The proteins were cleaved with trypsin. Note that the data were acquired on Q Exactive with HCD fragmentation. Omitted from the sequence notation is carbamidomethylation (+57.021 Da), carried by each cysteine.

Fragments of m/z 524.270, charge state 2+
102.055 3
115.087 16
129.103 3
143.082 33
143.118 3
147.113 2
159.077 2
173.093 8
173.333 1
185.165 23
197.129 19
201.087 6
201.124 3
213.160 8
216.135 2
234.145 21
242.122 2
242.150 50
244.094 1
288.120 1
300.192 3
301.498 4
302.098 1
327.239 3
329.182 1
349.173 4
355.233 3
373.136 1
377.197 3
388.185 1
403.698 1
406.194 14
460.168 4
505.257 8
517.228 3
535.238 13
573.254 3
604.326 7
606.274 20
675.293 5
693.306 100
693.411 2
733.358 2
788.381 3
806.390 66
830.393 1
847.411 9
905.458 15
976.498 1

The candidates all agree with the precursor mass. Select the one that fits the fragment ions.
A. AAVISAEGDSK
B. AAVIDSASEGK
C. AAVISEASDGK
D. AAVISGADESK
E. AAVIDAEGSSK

A fits best. The b and y ions that match come to 14 for A, 9 for B, 11 for C, 11 for D and 10 for E.

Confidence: confident, 99%
Matched peaks:
102.055 → immonium E
115.087 → a2
129.103 → y1-H2O
143.082 → b2
147.113 → y1
159.077 → internal-SA
173.093 → internal-AE-CO
185.165 → internal-VI-CO
201.087 → internal-AE
201.124 → internal-IS
213.160 → internal-VI
216.135 → y2-H2O
234.145 → y2
242.150 → b3
288.120 → internal-SAE
300.192 → internal-VIS
302.098 → internal-EGD
327.239 → a4
349.173 → y3
355.233 → b4
373.136 → internal-AEGD
388.185 → y4-H2O
403.698 → y8^2+
406.194 → y4
517.228 → y5-H2O
535.238 → y5
606.274 → y6
675.293 → y7-H2O
693.306 → y7
788.381 → y8-H2O
806.390 → y8
905.458 → y9
976.498 → y10